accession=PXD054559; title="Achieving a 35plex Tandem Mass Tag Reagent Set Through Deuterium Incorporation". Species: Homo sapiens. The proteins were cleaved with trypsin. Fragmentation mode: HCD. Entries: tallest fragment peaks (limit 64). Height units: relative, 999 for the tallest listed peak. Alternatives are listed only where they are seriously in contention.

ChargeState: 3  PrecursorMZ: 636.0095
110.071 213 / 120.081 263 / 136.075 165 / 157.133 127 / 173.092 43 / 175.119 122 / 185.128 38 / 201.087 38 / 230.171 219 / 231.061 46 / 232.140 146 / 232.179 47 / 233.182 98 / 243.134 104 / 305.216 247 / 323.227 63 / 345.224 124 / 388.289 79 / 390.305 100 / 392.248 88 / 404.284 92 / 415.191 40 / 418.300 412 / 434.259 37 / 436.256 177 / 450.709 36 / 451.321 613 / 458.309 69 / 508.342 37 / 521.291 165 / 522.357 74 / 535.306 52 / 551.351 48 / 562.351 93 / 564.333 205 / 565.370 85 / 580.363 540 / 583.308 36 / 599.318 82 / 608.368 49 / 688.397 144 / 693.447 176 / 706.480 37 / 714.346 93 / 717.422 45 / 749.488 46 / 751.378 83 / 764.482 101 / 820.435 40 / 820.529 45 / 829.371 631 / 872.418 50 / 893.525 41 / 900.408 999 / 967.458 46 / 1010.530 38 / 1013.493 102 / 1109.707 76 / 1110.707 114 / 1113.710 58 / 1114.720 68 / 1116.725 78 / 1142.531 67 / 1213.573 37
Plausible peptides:
* [+304.2071]-MYDDAIEAIEK[+304.2071] | 0.99
Elemental formula: C72[13C]14H138N14[15N]4O27S; Monoisotopic mass: 1905.0051 Da; Precursor error: +0.8 ppm; Backbone bonds with an ion: 10 of 10; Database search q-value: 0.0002; Observed mass: 1905.007 Da; Order taken from the database: none
Peak labels: y1 +K[+304.2071] = 451.321; y2 +E = 580.363; y3 +I = 693.447; y4 +A = 764.482; y5 +E = 893.525; b1 +[+304.2071]-M = 436.256; b2 +Y = 599.318; b3 +D = 714.346; b4 +D = 829.371; b5 +A = 900.408; b6 +I = 1013.493; b7 +E = 1142.531; b8 +A = 1213.573; y2-18 = 562.351; a5 = 872.418; int(AI-28) = 157.133; int(EA-28) = 173.092; int(AI) = 185.128; int(EA) = 201.087; int(DD) = 231.061; int(IE) = 243.134; Y immonium = 136.075; cleaved tag = 305.216